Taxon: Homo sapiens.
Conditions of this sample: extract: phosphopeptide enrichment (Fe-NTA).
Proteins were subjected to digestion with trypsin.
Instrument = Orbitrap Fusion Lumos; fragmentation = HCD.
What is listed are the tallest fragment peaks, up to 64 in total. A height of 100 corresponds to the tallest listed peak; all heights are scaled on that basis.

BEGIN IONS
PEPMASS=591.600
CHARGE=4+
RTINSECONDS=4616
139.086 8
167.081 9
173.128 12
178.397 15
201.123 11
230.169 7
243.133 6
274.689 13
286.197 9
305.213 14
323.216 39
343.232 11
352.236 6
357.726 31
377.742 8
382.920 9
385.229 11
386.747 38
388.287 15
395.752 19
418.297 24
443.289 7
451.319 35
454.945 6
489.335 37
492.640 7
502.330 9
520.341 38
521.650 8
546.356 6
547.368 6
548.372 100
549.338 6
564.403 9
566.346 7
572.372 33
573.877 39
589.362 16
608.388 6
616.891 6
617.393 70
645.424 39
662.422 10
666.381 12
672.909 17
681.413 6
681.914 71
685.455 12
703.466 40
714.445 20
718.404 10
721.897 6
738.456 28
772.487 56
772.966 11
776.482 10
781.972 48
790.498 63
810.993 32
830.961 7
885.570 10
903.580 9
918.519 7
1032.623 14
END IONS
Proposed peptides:
1) (tmtpro)-IATISLESK(tmtpro)S(ph)PPK(tmtpro) | 99%
From protein: Histone-lysine N-methyltransferase, H3 lysine-79 specific (DOT1L, Q8TEK3)
Position in protein: 1204-1216
Taxon: Homo sapiens
Precursor neutral mass: 2362.371 Da
Matched peaks: 173.128 internal IS-CO, 201.123 internal IS, 243.133 internal LE, 274.689 y2++, 305.213 intact tag, 323.216 y3++, 357.726 y4-H3PO4++, 418.297 b1, 451.319 y1, 489.335 b2, 502.330 internal SK(tmtpro)-H2O, 520.341 internal SK(tmtpro), 548.372 y2, 572.372 b3-H2O, 573.877 y5-H3PO4++, 617.393 y6-H3PO4++, 645.424 y3, 666.381 y6++, 681.914 y7-H3PO4++, 685.455 b4-H2O, 703.466 b4, 714.445 y4-H3PO4, 721.897 y7-H2O++, 738.456 y8-H3PO4++, 772.487 b5-H2O, 776.482 b9++, 781.972 y9-H3PO4++, 790.498 b5, 810.993 b10-H3PO4++, 830.961 y9++, 885.570 b6-H2O, 903.580 b6, 1032.623 b7